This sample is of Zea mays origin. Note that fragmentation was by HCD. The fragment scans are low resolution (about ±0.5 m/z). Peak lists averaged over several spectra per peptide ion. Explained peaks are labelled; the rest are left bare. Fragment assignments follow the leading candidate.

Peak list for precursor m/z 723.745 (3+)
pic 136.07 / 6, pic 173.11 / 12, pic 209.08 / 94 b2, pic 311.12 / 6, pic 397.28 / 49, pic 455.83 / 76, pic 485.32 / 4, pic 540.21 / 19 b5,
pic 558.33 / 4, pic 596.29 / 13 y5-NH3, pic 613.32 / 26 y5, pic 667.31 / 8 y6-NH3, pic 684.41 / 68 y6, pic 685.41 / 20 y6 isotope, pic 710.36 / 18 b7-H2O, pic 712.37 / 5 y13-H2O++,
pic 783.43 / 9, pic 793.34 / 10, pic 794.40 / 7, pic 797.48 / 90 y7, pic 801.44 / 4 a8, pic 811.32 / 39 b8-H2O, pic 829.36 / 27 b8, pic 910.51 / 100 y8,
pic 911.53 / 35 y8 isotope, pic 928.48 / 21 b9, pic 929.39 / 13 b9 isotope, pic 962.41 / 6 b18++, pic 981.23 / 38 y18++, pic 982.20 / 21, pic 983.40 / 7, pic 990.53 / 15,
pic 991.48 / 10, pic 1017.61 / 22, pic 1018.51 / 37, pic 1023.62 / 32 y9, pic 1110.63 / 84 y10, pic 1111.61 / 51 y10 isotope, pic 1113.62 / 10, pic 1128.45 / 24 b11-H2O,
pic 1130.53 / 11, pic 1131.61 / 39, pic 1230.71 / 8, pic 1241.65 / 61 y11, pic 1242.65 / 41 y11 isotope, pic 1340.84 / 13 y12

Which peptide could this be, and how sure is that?
HAALFTSTVMSLLLARPNVK (high, 99%)

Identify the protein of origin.
Thiamine thiazole synthase 1, chloroplastic (THI1-1, Q41738), residues 167 to 186.

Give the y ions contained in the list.
y5, y6, y7, y8, y9, y10, y11, y12 and y18.